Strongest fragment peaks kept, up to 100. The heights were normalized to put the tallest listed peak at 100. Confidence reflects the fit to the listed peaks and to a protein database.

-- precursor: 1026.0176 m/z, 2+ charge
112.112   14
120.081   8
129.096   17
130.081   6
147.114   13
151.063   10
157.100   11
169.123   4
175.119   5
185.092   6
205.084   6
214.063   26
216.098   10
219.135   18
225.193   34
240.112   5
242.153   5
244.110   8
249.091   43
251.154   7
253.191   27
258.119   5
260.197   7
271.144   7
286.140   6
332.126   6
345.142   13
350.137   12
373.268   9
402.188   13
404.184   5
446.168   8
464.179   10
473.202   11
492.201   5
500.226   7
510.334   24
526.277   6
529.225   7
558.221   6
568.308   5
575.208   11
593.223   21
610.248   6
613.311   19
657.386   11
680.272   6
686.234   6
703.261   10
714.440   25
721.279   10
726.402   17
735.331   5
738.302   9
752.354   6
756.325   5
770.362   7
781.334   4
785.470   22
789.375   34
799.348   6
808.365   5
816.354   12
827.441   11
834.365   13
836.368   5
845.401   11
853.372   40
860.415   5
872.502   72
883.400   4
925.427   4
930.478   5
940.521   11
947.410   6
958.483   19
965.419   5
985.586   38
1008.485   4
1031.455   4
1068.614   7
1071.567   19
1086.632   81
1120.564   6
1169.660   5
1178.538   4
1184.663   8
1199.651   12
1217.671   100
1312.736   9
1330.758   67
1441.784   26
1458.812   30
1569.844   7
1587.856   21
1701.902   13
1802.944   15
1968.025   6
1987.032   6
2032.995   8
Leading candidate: TM[+15.9949]TNEQLMTISAGFHLLK (confidence 0.99)
Monoisotopic mass: 2050.0227 Da
Cleavages seen: 14 of 17
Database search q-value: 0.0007
From protein: Serum albumin 2 (EOD39_11471, A0A662YVA5)
Residues: 602-619
Measured neutral mass: 2050.021 Da
Residues the ladder does not order: T1-M2, G13-F14, H15-L16
Annotated peaks: 120.08 = imm(F); 147.11 = y1+; 185.09 = b2-CH4SO+; 216.10 = int(TN); 249.09 = b2+; 260.20 = y2+; 286.14 = b3-CH4SO+; 332.13 = b3-H2O+; 345.14 = int(TNE); 350.14 = b3+; 446.17 = b4-H2O+; 464.18 = b4+; 473.20 = int(TNEQ); 510.33 = y4+; 529.23 = b5-CH4SO+; 575.21 = b5-H2O+; 593.22 = b5+; 714.44 = y6+; 721.28 = b6+; 785.47 = y7+; 816.35 = b7-H2O+; 834.37 = b7+; 872.50 = y8+; 947.41 = b8-H2O+; 965.42 = b8+; 985.59 = y9+; 1068.61 = y10-H2O+; 1086.63 = y10+; 1199.65 = y11-H2O+; 1217.67 = y11+; 1312.74 = y12-H2O+; 1330.76 = y12+; 1441.78 = y13-NH3+; 1458.81 = y13+; 1569.84 = y14-H2O+; 1587.86 = y14+; 1701.90 = y15+; 1802.94 = y16+

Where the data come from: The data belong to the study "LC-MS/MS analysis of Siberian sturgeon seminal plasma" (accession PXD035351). The sample derives from Acipenser baerii. Sample conditions: material: seminal plasma; treatment: LH-RH injection. Cleaved with trypsin. Measurements were performed with Orbitrap Exploris 480 as the instrument.